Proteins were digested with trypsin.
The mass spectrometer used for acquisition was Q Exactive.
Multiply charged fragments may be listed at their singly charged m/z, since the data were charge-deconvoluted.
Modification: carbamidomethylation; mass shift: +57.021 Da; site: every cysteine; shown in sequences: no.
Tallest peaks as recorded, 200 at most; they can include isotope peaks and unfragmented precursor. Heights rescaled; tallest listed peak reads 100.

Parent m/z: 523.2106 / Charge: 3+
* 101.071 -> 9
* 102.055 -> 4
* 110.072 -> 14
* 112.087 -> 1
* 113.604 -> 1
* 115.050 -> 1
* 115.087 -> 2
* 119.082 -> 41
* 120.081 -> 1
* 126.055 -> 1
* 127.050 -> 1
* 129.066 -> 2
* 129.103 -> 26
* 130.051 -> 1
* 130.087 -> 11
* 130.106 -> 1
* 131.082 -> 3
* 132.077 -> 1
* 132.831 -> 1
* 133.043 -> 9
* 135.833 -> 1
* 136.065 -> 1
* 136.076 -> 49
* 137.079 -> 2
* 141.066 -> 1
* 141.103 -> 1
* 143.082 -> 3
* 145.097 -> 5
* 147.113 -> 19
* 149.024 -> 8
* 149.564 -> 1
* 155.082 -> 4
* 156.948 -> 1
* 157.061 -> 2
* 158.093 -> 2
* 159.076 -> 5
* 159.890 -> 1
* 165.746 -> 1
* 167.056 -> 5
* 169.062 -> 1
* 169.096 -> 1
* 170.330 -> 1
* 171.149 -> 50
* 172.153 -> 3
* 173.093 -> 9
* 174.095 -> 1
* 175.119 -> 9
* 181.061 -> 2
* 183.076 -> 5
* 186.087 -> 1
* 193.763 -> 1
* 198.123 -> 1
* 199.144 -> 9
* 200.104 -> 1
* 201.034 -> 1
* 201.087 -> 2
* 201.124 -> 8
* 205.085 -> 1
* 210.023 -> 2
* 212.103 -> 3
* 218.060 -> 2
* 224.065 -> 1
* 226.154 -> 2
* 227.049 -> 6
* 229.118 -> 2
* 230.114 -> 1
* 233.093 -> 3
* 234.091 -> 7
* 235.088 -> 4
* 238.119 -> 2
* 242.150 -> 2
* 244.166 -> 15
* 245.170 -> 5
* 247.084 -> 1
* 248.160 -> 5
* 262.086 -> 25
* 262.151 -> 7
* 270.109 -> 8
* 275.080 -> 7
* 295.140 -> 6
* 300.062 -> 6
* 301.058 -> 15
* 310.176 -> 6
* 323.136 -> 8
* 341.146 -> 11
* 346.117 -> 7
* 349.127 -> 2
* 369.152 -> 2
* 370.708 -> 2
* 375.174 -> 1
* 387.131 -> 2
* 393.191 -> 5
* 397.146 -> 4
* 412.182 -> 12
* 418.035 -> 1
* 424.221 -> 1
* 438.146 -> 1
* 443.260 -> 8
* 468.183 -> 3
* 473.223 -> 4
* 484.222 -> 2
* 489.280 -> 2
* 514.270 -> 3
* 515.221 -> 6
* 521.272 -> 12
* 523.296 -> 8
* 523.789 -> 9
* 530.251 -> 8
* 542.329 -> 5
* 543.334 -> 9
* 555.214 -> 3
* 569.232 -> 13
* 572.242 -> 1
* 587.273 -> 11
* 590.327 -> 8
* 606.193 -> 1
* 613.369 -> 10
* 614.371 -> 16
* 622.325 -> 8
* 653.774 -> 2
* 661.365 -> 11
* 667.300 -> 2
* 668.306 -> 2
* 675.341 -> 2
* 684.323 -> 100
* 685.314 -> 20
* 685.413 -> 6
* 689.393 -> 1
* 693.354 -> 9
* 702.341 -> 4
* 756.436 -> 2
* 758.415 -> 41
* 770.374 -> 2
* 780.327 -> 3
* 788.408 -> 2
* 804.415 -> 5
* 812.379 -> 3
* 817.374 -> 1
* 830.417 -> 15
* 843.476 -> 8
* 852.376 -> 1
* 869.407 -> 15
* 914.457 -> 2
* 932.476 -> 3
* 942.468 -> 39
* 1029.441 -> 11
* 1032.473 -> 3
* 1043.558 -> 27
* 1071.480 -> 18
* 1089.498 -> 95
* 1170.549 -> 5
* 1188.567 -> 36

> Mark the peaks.
175.119,y1 +R
262.151,y2 +S
393.191,y3 +M
530.251,y4 +H
587.273,y5 +G
684.323,y6 +P
812.379,y7 +Q
869.407,y8 +G
1029.441,y9 +C
515.221,y9++
572.242,y10++ +N
653.774,y11++ +Y
262.086,b2 +TC
158.093,y1-NH3
667.300,y6-NH3
852.376,y8-NH3
234.091,a2
346.117,CGQ internal
438.146,CYN internal
101.071,imm. Q
110.072,imm. H
112.087,imm. R-NH3
133.043,imm. C(cam)
136.076,imm. Y
137.079,imm. Y isotope

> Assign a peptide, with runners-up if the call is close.
TCYNCGQPGHMSR
Assignment confidence: 99%

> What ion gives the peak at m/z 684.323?
m/z 684.323 is labelled y6, which refers to the last 6 residues (PGHMSR), charge 1+.

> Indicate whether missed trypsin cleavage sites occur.
None.

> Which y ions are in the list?
y1, y2, y3, y4, y5, y6, y7, y8, y9, y10 and y11.